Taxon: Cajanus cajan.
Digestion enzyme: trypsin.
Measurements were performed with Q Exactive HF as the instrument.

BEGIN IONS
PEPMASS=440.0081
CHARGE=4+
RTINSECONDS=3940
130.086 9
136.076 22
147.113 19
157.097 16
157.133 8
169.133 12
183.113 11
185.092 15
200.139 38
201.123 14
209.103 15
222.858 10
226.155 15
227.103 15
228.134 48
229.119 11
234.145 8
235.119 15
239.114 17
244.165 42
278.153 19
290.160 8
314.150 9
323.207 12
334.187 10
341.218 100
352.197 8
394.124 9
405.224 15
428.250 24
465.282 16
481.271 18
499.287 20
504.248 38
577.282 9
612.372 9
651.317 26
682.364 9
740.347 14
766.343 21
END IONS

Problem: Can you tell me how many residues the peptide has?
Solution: A total of 17 residues.

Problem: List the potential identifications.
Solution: VPHAPKPSFLAIASPPK
Confidence: 0.99

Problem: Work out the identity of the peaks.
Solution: 147.11 is y1; 244.17 is y2; 341.22 is y3; 428.25 is y4; 499.29 is y5; 612.37 is y6; 334.19 is b3; 405.22 is b4; 130.09 is y1-NH3; 226.16 is y2-H2O; 323.21 is y3-H2O; 169.13 is a2

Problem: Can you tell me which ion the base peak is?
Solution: The annotation at m/z 341.218 is y3, which stands for the last 3 residues (PPK), charge 1+.

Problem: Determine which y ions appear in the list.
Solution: y1, y2, y3, y4, y5 and y6.

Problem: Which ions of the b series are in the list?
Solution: b3 and b4.